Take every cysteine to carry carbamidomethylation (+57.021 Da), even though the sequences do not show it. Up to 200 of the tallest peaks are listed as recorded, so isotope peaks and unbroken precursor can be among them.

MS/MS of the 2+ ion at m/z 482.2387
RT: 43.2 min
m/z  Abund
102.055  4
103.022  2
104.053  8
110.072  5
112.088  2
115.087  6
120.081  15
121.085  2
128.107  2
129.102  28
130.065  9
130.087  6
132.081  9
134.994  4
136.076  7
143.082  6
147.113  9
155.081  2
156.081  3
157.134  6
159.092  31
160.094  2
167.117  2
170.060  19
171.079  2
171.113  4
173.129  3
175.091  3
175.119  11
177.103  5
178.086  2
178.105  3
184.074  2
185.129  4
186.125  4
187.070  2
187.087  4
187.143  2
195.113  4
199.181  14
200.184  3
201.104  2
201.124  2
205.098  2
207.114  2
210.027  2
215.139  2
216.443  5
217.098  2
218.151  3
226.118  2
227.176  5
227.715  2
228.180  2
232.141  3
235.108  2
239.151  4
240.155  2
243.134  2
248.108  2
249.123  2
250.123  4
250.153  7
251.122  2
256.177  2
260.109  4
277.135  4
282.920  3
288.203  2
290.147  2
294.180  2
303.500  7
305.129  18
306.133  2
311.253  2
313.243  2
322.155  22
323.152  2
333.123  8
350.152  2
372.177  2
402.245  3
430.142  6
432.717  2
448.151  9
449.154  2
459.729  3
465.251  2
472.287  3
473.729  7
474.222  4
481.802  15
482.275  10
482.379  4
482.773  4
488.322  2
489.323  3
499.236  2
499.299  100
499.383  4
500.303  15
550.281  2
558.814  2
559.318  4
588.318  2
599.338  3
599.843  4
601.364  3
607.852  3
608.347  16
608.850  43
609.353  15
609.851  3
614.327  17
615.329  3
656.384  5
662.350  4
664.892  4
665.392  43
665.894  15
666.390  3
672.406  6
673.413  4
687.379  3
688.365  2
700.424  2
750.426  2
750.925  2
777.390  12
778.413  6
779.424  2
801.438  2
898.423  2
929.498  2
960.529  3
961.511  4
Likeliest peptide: WYDPGLGR (99%)
Modifications: none
Elemental formula: C45H62N12O12
Calculated monoisotopic mass: 962.4610 Da
Mass error: +1.9 ppm
Share of listed intensity explained: 29%
Bond coverage: 6 of 7
Precursor neutral mass: 962.463 Da
Order taken from the database: G5-L6
Peak assignments: 112.09 imm(R-NH3), 136.08 imm(Y), 159.09 imm(W), 160.09 imm(W) iso1, 175.12 y1, 232.14 y2, 250.15 y5^2+, 322.16 a2, 350.15 b2, 402.25 y4, 473.73 precursor-NH3^2+, 499.30 y5, 500.30 y5 iso1, 614.33 y6, 615.33 y6 iso1, 777.39 y7

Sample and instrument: organism=Cohnella sp. Recorded for this sample: strain: 56 VKM B-36720; genome: JAZDQE000000000; material: culture supernatant (secretome); extract: in-gel tryptic digest. The protease here was trypsin. Instrument used: Q Exactive HF. Fragmentation used: HCD.